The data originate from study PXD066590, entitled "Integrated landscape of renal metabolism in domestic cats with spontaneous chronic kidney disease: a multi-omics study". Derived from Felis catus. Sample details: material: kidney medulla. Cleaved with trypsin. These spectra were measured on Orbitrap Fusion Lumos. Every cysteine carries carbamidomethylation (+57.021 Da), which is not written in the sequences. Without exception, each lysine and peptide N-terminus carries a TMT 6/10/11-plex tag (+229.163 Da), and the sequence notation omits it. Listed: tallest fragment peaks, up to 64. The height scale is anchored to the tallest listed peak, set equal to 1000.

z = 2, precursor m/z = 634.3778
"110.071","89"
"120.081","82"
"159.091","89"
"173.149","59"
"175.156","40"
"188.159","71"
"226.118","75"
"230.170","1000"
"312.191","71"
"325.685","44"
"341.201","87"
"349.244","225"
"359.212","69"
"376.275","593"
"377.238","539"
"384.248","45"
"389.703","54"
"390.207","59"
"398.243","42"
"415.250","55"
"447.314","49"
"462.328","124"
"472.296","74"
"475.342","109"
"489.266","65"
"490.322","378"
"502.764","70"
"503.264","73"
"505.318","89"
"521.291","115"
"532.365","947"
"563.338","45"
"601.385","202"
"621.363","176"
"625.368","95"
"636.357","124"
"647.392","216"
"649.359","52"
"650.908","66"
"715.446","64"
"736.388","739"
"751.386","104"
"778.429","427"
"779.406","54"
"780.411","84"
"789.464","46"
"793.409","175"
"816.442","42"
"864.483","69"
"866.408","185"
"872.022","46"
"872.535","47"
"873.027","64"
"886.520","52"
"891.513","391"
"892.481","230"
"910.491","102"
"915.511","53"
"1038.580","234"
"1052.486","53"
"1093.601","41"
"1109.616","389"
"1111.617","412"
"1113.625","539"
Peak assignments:
imm F	120.081
intact tag	230.170
a1	349.244
y1	376.275
b1	377.238
a2	462.328
y2	475.342
b2	490.322
y3	532.365
b3	621.363
prec-H2O^2+	625.368
y4	647.392
b4	736.388
y5	778.429
b5	793.409
a6	864.483
y6	891.513
b6	892.481
Hits:
#1 FIMDGVK - very strong, 99%
Elemental formula: C53[13C]8H100N10[15N]2O14S | Calculated monoisotopic mass: 1266.7412 Da | Precursor mass error: -0.1 ppm | Matched intensity: 59% | Cleavages seen: 6 of 6 | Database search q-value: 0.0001 | Neutral mass: 1266.741 Da | Residues whose order the peaks leave open: none